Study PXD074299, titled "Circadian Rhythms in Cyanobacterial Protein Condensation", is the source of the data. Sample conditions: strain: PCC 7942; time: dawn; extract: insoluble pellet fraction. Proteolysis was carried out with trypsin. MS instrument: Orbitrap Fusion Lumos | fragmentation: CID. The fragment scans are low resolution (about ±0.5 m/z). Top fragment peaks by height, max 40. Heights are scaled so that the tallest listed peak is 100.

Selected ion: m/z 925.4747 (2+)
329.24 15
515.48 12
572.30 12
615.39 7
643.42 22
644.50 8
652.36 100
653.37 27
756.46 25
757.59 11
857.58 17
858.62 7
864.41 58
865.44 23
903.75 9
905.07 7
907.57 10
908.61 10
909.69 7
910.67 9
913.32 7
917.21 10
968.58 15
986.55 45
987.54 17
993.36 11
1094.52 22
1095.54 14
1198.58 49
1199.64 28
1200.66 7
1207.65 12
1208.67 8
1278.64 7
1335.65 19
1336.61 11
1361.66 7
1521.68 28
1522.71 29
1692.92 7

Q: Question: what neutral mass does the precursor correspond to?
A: Using (m/z − 1.00728) × 2, the mass is 1848.935 Da.

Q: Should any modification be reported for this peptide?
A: Yes, the following: a TMT 6/10/11-plex tag on the N-terminus.

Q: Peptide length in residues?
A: It contains 13 residues.

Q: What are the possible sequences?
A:
  [TMT6plex]-VWGALTEPDYWQR 0.99

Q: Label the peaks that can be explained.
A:
- 652.36: y4
- 864.41: y6
- 1198.58: b9
- 986.55: b7
- 1522.71: y12 iso1
- 1521.68: y12
- 1199.64: b9 iso1
- 653.37: y4 iso1
- 756.46: b5
- 865.44: y6 iso1
- 643.42: b4
- 1094.52: y8
- 1335.65: y11
- 857.58: b6
- 987.54: b7 iso1
- 329.24: b1
- 968.58: b7-H2O
- 1095.54: y8 iso1
- 1207.65: y9
- 515.48: b2
- 572.30: b3
- 1336.61: y11 iso1
- 757.59: b5 iso1
- 993.36: y7
- 644.50: b4 iso1
- 1208.67: y9 iso1
- 858.62: b6 iso1
- 1278.64: y10
- 1361.66: b10
- 615.39: a4

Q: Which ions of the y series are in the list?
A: y4, y6, y7, y8, y9, y10, y11 and y12.

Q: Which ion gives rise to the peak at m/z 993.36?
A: The peak at m/z 993.36 belongs to y7, i.e. the last 7 residues (EPDYWQR), charge 1+.

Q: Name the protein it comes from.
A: UDP-glucose:tetrahydrobiopterin glucosyltransferase (Synpcc7942_1918, Q31LX1), residues 217 to 229; the same sequence is also encoded elsewhere (other genes: 2).